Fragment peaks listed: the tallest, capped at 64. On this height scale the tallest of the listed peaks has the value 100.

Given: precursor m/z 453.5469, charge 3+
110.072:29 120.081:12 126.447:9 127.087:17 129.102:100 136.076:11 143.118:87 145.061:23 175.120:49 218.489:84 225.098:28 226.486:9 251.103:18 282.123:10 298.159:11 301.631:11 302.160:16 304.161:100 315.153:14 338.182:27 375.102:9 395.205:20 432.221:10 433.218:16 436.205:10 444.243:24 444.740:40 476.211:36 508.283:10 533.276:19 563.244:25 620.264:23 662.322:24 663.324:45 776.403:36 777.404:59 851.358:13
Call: ISH[Carbamidomethyl]LSGSGSGDER - low, 50%; alternatively [Carbamidomethyl]-ISHLSGSGSGDER - very low, 20%; alternatively anything else - very low, 30%
Neutral mass: 1357.619 Da
Fragment assignments (first sequence): [(110.072, "immonium H"), (175.120, "y1"), (282.123, "y5²⁺"), (298.159, "b5²⁺"), (301.631, "y6-H2O²⁺"), (304.161, "y2"), (395.205, "b3"), (433.218, "b9-H2O²⁺"), (476.211, "y4"), (508.283, "b4"), (563.244, "y5"), (620.264, "y6"), (851.358, "y9")]

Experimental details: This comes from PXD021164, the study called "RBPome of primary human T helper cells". Origin (species): Homo sapiens. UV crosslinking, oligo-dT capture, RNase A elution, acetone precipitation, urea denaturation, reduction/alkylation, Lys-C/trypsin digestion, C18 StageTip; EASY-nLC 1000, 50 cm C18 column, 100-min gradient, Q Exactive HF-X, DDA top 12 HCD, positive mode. Proteins were digested with trypsin. Fragmented using HCD.